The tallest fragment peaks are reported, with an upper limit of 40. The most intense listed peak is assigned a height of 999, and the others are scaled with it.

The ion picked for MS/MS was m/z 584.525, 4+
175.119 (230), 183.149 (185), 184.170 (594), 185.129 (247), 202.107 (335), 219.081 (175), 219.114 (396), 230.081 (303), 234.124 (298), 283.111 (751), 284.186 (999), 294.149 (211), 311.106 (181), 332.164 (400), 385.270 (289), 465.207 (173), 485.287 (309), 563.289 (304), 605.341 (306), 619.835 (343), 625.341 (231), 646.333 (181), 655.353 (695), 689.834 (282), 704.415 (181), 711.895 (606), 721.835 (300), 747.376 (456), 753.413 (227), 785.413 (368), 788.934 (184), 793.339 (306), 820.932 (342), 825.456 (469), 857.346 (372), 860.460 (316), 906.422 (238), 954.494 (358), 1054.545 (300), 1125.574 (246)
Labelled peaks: 625.341 [y5], 825.456 [y7], 954.494 [y8]
Proposed sequence: VGNPEHDWEAM(+15.99)VETVQNHVK (low, 60%)
Observed mass: 2334.071 Da
Further peaks fit a co-eluting peptide: IAM(+15.99)LAIAGHLTQQNTR (3+), giving 175.119 [y1], 185.129 [b2], 332.164 [b3], 747.376 [y6], 860.460 [y7], 1054.545 [y9], 1125.574 [y10]

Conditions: This sample is of Ectocarpus siliculosus origin. Sample conditions: strain: Ec32; material: histones from isolated nuclei; extract: acid-extracted histones, SDS-PAGE gel band, protease digest. The protease used was trypsin. Spectra from Q Exactive HF-X, fragmentation method HCD.